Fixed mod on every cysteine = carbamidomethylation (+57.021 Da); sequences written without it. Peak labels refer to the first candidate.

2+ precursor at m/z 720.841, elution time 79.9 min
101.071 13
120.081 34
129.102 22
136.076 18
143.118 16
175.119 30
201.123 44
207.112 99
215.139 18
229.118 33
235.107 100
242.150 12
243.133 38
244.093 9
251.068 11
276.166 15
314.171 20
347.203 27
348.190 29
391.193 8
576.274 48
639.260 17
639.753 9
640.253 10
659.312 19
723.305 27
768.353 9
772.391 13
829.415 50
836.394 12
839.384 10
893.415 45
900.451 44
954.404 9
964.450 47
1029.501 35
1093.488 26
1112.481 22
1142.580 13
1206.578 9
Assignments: {"175.119": "y1 +R", "276.166": "y2 +T", "347.203": "y3 +A", "576.274": "y6 +GGD", "723.305": "y7 +M(+15.99)", "836.394": "y8 +L", "893.415": "y9 +G", "964.450": "y10 +A", "1093.488": "y11 +E", "1206.578": "y12 +L", "235.107": "b2 +SF", "348.190": "b3 +L", "659.312": "y7-CH4SO", "772.391": "y8-CH4SO", "829.415": "y9-CH4SO", "900.451": "y10-CH4SO", "1029.501": "y11-CH4SO", "1142.580": "y12-CH4SO", "207.112": "a2", "215.139": "int LE-CO", "242.150": "int AGL", "243.133": "int LE", "244.093": "int GDA", "314.171": "int LEA", "120.081": "imm. F"}
Match: SFLEAGLM(+15.99)GGDATR
Estimated confidence: almost certain, 99%
Also possible: none
Elemental formula: C60H97N17O22S
Calculated mass: 1439.6715 Da
Intensity explained: 77%
Backbone bonds with an ion: 10 of 13
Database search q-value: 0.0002
Protein match: 5-methyltetrahydropteroyltriglutamate--homocysteine S-methyltransferase (D9Q98_006405, A0A9D4TK58)
Order not fixed by the main ion series: S1-F2, G9-D11

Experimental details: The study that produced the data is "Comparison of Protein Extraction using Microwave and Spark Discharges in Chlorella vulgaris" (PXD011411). This sample is of Chlorella vulgaris origin. Recorded for this sample: material: whole cells; treatment: spark discharge; extract: pellet; time: directly processed. Proteins were subjected to digestion with trypsin. Acquisition: HCD on Q Exactive.